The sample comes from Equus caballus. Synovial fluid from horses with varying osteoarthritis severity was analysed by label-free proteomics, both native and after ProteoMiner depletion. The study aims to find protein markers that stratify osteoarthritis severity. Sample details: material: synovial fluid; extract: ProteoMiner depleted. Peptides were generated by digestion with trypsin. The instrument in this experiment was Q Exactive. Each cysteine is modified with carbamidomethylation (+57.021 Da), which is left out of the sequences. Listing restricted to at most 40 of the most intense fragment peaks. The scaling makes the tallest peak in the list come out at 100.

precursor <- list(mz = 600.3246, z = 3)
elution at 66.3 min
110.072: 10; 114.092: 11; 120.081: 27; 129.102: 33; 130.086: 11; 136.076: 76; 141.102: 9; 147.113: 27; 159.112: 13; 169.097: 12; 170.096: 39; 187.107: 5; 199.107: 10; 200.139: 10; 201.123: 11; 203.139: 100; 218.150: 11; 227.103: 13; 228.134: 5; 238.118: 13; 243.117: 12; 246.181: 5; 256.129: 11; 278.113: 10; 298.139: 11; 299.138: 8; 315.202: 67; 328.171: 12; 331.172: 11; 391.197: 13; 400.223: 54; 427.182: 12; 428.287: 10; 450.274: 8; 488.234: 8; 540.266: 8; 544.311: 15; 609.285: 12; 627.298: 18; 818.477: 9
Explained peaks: y1 = 147.11 | y2 = 218.15 | y3 = 315.20 | y4 = 428.29 | y7 = 818.48 | b2 = 227.10 | b3 = 298.14 | b4 = 427.18 | b5 = 540.27 | b6 = 627.30 | y1-H2O = 129.10 | y1-NH3 = 130.09 | y2-H2O = 200.14 | y2-NH3 = 201.12 | b6-H2O = 609.29 | a2 = 199.11 | PA-CO internal = 141.10 | SV-CO internal = 159.11 | PA internal = 169.10 | SV internal = 187.11 | NL internal = 228.13 | SPA-H2O internal = 238.12 | SPA internal = 256.13 | YN internal = 278.11 | YNL internal = 391.20 | immonium Y = 136.08
Peptide candidates:
- PEAELSPASVYNLLPAK: almost certain
Chemical formula: C82H131N19O26
Calculated mass: 1797.9513 Da
Precursor error: +0.4 ppm
Cleavages seen: 10 of 16
Organism: Equus caballus
Precursor neutral mass: 1797.952 Da